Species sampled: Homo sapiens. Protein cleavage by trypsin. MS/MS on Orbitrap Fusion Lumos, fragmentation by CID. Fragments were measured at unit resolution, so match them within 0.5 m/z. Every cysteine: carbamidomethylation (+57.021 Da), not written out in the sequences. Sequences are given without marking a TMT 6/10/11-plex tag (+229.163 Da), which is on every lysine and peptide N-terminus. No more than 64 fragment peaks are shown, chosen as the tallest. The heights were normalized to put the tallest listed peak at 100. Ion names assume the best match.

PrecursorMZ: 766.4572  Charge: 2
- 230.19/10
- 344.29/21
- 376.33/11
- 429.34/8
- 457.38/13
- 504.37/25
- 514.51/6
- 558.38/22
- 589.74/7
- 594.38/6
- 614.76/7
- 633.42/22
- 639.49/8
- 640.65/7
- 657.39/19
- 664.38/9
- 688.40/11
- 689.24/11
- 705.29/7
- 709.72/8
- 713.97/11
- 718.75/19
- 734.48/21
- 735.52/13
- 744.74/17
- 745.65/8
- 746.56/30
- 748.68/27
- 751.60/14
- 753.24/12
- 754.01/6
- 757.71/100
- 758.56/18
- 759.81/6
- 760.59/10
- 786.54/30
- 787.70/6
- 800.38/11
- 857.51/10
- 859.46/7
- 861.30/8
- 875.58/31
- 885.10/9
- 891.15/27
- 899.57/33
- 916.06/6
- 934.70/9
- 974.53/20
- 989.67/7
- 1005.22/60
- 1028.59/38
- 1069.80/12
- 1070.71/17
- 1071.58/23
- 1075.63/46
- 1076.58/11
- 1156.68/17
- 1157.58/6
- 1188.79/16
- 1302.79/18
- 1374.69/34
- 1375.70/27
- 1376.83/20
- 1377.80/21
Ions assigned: 376.33 y1 +K | 504.37 y2 +Q | 633.42 y3 +E | 746.56 y4 +L | 875.58 y5 +E | 974.53 y6 +V | 1075.63 y7 +T | 1188.79 y8 +L | 344.29 b1 +N | 457.38 b2 +L | 558.38 b3 +T | 657.39 b4 +V | 786.54 b5 +E | 899.57 b6 +L | 1028.59 b7 +E | 1156.68 b8 +Q | 857.51 y5-H2O | 639.49 b4-H2O | 429.34 a2 | 757.71 p-H2O 2+ | 787.70 b5 M+1 | 1076.58 y7 M+1 | 1157.58 b8 M+1
Best hit: NLTVELEQK
Posterior probability: 99%
Competing matches: none
Molecular formula: C62[13C]8H120N14[15N]2O21 | Theoretical neutral mass: 1530.9023 Da | Share of listed intensity explained: 48% | Bonds covered: 8 of 8 | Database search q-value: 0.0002 | Protein match: Centromere protein F (CENPF, P49454) | Location: 2560-2568 | Order not fixed by the main ion series: none